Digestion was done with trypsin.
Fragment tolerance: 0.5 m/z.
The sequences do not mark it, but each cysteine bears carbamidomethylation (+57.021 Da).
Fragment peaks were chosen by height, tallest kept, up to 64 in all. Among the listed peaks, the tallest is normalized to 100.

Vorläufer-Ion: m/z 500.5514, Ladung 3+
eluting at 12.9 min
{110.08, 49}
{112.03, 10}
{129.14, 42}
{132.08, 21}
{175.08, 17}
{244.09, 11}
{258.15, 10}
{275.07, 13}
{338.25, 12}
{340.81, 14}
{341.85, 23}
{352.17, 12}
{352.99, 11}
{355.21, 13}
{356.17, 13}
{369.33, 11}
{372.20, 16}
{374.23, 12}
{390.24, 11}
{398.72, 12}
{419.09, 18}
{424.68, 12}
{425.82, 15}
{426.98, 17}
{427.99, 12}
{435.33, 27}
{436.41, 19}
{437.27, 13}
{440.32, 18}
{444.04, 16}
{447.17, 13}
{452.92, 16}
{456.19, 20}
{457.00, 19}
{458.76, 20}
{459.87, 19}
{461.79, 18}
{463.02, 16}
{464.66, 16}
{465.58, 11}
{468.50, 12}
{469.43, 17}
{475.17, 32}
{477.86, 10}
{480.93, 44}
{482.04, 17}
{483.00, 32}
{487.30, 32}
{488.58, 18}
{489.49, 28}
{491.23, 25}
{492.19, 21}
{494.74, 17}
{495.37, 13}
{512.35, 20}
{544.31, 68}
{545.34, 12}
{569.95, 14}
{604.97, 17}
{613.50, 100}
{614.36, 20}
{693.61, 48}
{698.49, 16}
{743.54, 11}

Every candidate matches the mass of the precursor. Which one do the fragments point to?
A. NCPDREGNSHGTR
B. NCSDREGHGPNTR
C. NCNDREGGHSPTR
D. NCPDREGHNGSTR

Select B (NCSDREGHGPNTR). The counts of b and y ions that match are 6 for A, 12 for B, 6 for C and 6 for D.

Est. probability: 0.99
Peaks accounted for:
175.08: y1
390.24: y3
487.30: y4
544.31: y5
512.35: y9(2+)
569.95: y10(2+)
613.50: y11(2+)
693.61: y12(2+)
275.07: b2
258.15: y2-H2O or b2-NH3
494.74: prec-H2O(3+)
110.08: imm. H
545.34: y5 13C